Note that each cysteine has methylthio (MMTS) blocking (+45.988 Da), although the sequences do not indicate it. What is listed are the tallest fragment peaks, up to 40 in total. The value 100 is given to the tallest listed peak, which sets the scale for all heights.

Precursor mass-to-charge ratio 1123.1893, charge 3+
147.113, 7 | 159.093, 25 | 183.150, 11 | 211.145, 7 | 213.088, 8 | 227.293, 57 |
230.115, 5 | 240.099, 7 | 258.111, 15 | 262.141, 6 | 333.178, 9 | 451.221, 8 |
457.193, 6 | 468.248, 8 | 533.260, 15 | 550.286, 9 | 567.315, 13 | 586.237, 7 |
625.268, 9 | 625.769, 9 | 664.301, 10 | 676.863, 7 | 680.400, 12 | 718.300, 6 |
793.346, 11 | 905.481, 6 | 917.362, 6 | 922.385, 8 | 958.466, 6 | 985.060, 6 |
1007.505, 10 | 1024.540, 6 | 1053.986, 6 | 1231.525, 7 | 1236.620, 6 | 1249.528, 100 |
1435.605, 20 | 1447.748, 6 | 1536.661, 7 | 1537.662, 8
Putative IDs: {"QEPLVIENTPDPLAGEQTWPTEEEMAEADK": "99%"}
Molecular formula: C145H223N35O55S
Precursor mass error: +0.3 ppm
Backbone bonds with an ion: 16 of 29
Order not fixed by the main ion series: Q1-E2, P3-L4, E7-T9, P10-D11, P12-Q17, P20-E22, A26-E27
Labelled peaks:
147.113,y1
262.141,y2
333.178,y3
533.260,y5
664.301,y6
793.346,y7
922.385,y8
1249.528,y11
625.268,y11++
1435.605,y12
718.300,y12++
1536.661,y13
258.111,b2
468.248,b4
567.315,b5
680.400,b6
1024.540,b9
1236.620,b11
1231.525,y11-H2O
240.099,b2-H2O
451.221,b4-NH3
550.286,b5-NH3
905.481,b8-H2O
1007.505,b9-NH3
230.115,a2
183.150,internal PL-CO
211.145,internal PL
213.088,internal PD
457.193,internal PTEE
586.237,internal PTEEE
159.093,Imm-W
625.769,y11++ iso1
1537.662,y13 iso1

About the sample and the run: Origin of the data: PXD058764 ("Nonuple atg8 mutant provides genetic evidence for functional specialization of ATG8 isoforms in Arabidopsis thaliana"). The sample was sourced from Arabidopsis thaliana. Recorded for this sample: strain: Col-0; material: seedlings, 7-day-old; extract: streptavidin pull-down of biotinylated proteins, on-bead trypsin digest. Proteins were subjected to digestion with trypsin. Fragment spectra were generated by HCD and measured on Orbitrap Exploris 480.